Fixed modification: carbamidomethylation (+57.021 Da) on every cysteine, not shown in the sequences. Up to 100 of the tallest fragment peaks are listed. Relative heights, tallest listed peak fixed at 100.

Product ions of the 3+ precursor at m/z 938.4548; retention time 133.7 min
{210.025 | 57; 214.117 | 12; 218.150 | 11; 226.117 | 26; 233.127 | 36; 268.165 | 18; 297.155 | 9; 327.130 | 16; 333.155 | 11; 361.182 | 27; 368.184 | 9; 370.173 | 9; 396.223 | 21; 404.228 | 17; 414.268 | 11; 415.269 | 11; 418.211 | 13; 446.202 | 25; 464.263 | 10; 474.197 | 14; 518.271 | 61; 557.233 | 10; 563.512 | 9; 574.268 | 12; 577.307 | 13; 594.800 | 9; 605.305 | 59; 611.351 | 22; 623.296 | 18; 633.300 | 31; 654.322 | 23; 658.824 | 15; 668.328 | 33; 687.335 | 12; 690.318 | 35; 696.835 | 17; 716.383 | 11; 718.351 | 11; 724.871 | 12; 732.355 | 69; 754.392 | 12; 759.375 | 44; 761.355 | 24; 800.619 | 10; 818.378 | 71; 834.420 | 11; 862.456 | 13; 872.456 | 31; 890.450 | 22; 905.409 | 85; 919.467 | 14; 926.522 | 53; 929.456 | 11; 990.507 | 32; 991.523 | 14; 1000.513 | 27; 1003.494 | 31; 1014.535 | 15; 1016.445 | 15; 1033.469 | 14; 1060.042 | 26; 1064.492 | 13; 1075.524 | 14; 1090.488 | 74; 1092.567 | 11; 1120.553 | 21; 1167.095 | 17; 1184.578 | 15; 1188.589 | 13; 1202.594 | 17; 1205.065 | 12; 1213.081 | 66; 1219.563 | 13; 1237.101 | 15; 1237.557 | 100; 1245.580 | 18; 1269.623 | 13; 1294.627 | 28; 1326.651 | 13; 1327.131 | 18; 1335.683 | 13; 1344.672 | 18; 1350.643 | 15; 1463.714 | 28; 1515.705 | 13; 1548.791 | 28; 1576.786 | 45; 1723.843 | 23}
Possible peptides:
  AGPYGQIFRPDNFIFGQSGAGN(deam)NWAK | 50%
  AGPYGQLFRPDNFIFGQSGAGN(deam)NWAK | 50%
Ions assigned for the first candidate: 218.150 -> y2, 226.117 -> b3, 327.130 -> internal-PDN, 333.155 -> internal-FGQ, 404.228 -> y3, 418.211 -> a5, 446.202 -> b5, 474.197 -> internal-PDNF, 518.271 -> y4, 557.233 -> b6-NH3, 574.268 -> b6, 633.300 -> y5, 658.824 -> b12(2+), 687.335 -> b7, 690.318 -> y6, 732.355 -> b13(2+), 761.355 -> y7, 818.378 -> y8, 834.420 -> b8, 905.409 -> y9, 990.507 -> b9, 1016.445 -> y10-NH3, 1033.469 -> y10, 1090.488 -> y11, 1120.553 -> y20(2+), 1184.578 -> y21(2+), 1202.594 -> b11, 1213.081 -> y22(2+), 1219.563 -> y12-H2O, 1237.557 -> y12, 1294.627 -> y23(2+), 1350.643 -> y13, 1463.714 -> b13, 1548.791 -> a14, 1576.786 -> b14, 1723.843 -> b15

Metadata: Species in the dataset: Leishmania tarentolae and Trypanosoma cruzi cruzi. Cleaved with trypsin. Acquisition was done on Q Exactive.